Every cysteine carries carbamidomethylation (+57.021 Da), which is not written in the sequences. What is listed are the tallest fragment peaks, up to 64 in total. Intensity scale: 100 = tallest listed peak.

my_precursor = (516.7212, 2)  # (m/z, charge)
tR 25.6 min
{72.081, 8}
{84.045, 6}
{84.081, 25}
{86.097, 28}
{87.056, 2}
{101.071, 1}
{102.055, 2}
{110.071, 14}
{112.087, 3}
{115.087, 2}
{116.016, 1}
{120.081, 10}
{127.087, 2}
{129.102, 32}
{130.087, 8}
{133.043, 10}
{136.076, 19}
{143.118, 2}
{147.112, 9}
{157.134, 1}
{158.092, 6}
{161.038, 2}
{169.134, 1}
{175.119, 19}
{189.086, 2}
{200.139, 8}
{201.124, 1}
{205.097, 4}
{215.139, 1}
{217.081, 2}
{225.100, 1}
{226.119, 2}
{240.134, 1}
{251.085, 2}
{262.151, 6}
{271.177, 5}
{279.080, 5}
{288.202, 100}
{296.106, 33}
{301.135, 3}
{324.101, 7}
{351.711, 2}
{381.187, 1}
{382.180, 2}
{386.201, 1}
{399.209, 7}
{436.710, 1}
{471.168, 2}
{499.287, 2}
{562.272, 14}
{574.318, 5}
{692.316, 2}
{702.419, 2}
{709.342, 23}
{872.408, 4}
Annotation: 175.119 -> y1, 262.151 -> y2, 399.209 -> y3, 562.272 -> y4, 709.342 -> y5, 872.408 -> y6, 436.710 -> y6++, 324.101 -> b2, 471.168 -> b3, 158.092 -> y1-NH3, 382.180 -> y3-NH3, 692.316 -> y5-NH3, 133.043 -> a1, 296.106 -> a2, 110.071 -> imm. H, 112.087 -> imm. R-NH3, 120.081 -> imm. F, 136.076 -> imm. Y
Possible identities:
1. CYFYHSR (confidence 99%)
Modifications: only the fixed ones
Matched intensity: 39%
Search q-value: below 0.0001
Taxon: Dreissena polymorpha
Observed mass: 1031.428 Da
Residues the ladder does not order: none

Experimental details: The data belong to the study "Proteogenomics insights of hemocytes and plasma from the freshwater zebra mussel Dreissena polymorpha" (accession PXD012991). Biological source: Dreissena polymorpha. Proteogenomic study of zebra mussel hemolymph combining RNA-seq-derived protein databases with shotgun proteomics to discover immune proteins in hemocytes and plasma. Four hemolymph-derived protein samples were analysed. Proteolysis was carried out with trypsin. Instrument = Q Exactive.